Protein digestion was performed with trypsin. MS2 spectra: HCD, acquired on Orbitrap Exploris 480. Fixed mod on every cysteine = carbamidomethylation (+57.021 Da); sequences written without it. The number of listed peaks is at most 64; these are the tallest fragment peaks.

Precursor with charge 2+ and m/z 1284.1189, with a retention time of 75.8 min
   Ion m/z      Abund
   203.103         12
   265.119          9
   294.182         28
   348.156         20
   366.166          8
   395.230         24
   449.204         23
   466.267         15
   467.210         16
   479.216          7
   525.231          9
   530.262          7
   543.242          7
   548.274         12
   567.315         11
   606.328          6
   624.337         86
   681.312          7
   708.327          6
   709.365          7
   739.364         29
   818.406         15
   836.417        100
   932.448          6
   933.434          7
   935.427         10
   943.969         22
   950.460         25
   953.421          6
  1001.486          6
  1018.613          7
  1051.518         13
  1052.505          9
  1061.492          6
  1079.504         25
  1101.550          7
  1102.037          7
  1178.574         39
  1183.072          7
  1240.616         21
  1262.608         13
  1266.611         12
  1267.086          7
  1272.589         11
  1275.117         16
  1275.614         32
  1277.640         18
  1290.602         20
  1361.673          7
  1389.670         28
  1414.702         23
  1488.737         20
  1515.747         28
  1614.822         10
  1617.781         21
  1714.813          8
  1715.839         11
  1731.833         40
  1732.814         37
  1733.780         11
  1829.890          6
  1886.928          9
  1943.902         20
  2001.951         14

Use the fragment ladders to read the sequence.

For precursor m/z 1284.1189 and charge 2+: neutral mass 2566.223 Da.

Reading from the C-terminal end, the y series starts at water plus a proton (19.018):
y2 294.182: +275.164 = a gap, perhaps F + K
y3 395.230: +101.048 = T
y4 466.267: +71.037 = A
y5 567.315: +101.048 = T
y6 624.337: +57.022 = G
y7 739.364: +115.027 = maybe D
y8 836.417: +97.053 = P
y9 950.460: +114.043 = N
y10 1079.504: +129.044 = E
y11 1178.574: +99.070 = V
y12 1277.640: +99.066 = V
y13 1414.702: +137.062 = H
y14 1515.747: +101.045 = T
y15 1614.822: +99.075 = V
y? 1886.928: +272.106 = an open gap
y? 2001.951: +115.023 = D
Gap between the last y ion and the whole peptide (MH+): 565.28 = an open gap

b series (read from the N-terminus; start 1.007, a proton):
b2 203.103: +202.096 = a gap, perhaps A + M, or T + T
b3 366.166: +163.063 = Y
b4 467.210: +101.044 = T
b6 681.312: +214.102 = a gap, perhaps D + V
b? 953.421: +272.109 = an open gap
b? 1290.602: +337.181 = an open gap
b? 1389.670: +99.068 = V
b? 1488.737: +99.067 = V
b? 1617.781: +129.044 = E
b? 1731.833: +114.052 = N
b? 1943.902: +212.069 = a gap, perhaps D + P

From b 467.210, y 2001.951 and the neutral mass: 99.08 = V

Combined: <gap 202.096>YTVD<gap 272.109>VTHVVENP<gap 115.027>GTAT<gap 275.164>. These steps give only the mass of each gap.

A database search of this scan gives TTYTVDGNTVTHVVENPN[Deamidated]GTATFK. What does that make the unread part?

The gap of 202.096 is TT, calculated 202.095.
The gap of 272.109 is GNT, calculated 272.112.
The gap of 115.027 is N[Deamidated], calculated 115.027.
The gap of 275.164 is FK, calculated 275.163.
Whole peptide: calculated 2566.219 Da, measured 2566.223.

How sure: 0.99
Peak annotations: b2 (203.103), TY internal (265.119), y2 (294.182), b3-H2O (348.156), b3 (366.166), y3 (395.230), b4-H2O (449.204), y4 (466.267), b4 (467.210), YTVD internal (479.216), PN[Deamidated]GTAT internal (543.242), b5-H2O (548.274), y5 (567.315), y6-H2O (606.328), y6 (624.337), b6 (681.312), y7 (739.364), y8-H2O (818.406), y8 (836.417), y9-H2O (932.448), y9-NH3 (933.434), y18++ (943.969), y9 (950.460), b9 (953.421), y19++ (1001.486), y10-H2O (1061.492), y10 (1079.504), y21++ (1101.550), y11 (1178.574), y22++ (1183.072), a12 (1262.608), b12-H2O (1272.589), prec-H2O++ (1275.117), prec-NH3++ (1275.614), y12 (1277.640), b12 (1290.602), a13 (1361.673), b13 (1389.670), y13 (1414.702), b14 (1488.737), y14 (1515.747), y15 (1614.822), b15 (1617.781), b16 (1731.833), y18 (1886.928), b18 (1943.902), y19 (2001.951)